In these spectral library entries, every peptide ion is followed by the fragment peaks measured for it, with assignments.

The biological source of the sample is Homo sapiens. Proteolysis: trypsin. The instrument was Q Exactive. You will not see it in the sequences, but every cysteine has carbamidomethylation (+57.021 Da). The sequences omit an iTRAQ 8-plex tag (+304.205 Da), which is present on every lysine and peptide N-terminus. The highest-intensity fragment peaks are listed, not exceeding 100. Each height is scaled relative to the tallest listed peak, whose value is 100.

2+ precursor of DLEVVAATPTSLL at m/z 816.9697
1. 132.102	3 [y1]
2. 143.082	3 [int(AA)]
3. 143.101	3
4. 145.100	2
5. 145.109	2
6. 147.109	1
7. 153.102	3
8. 155.081	3 [int(AT-H2O)]
9. 155.118	2
10. 171.077	7
11. 171.100	1
12. 171.113	20 [int(VA)]
13. 173.092	3 [int(AT)]
14. 173.128	22 [int(SL-CO)]
15. 181.061	1
16. 181.097	23 [int(TP-H2O)]
17. 199.108	24 [int(TP)]
18. 201.124	17 [int(SL)]
19. 201.182	3
20. 219.194	1
21. 224.103	5
22. 224.138	1
23. 226.119	5 [int(AAT-H2O)]
24. 240.135	3
25. 242.150	1 [int(VAA)]
26. 244.129	4 [int(AAT)]
27. 245.186	10 [y2]
28. 250.118	41
29. 252.134	1
30. 258.145	1
31. 264.134	1
32. 268.129	54 [int(PTS-H2O)]
33. 282.145	4
34. 284.161	5
35. 286.140	16 [int(PTS)]
36. 300.158	1
37. 305.209	1 [tag ion]
38. 331.685	1
39. 332.218	1 [y3]
40. 333.152	1
41. 351.166	7
42. 353.218	8
43. 369.174	5
44. 371.229	8
45. 381.217	29
46. 387.186	1 [int(TPTS)]
47. 399.223	10 [int(EVVA)]
48. 417.233	1
49. 419.237	2
50. 420.236	39 [b1]
51. 422.201	1
52. 430.252	2
53. 430.754	43
54. 454.264	1
55. 464.252	1
56. 466.272	33
57. 482.264	5
58. 484.309	1
59. 500.270	1
60. 501.789	6
61. 505.326	3 [a2]
62. 512.307	1 [y5-H2O]
63. 529.315	2
64. 530.319	21 [y5]
65. 533.320	14 [b2]
66. 543.311	3
67. 552.316	10
68. 553.296	1
69. 577.839	9
70. 591.830	3
71. 631.365	4 [y6]
72. 633.361	3
73. 634.368	7 [a3]
74. 642.355	4
75. 644.347	2 [b3-H2O]
76. 654.853	1
77. 655.355	1
78. 661.364	5
79. 662.363	85 [b3]
80. 667.864	5
81. 676.871	3
82. 677.371	3
83. 733.440	11 [a4]
84. 743.413	2 [b4-H2O]
85. 760.430	8
86. 761.432	100 [b4]
87. 832.507	6 [a5]
88. 842.496	1 [b5-H2O]
89. 859.498	4
90. 860.500	61 [b5]
91. 903.541	1 [a6]
92. 913.530	1 [b6-H2O]
93. 930.533	3
94. 931.536	52 [b6]
95. 1001.561	3
96. 1002.573	42 [b7]
97. 1059.600	8
98. 1075.622	2 [a8]
99. 1085.613	17 [b8-H2O]
100. 1103.624	18 [b8]
Reliability: 99%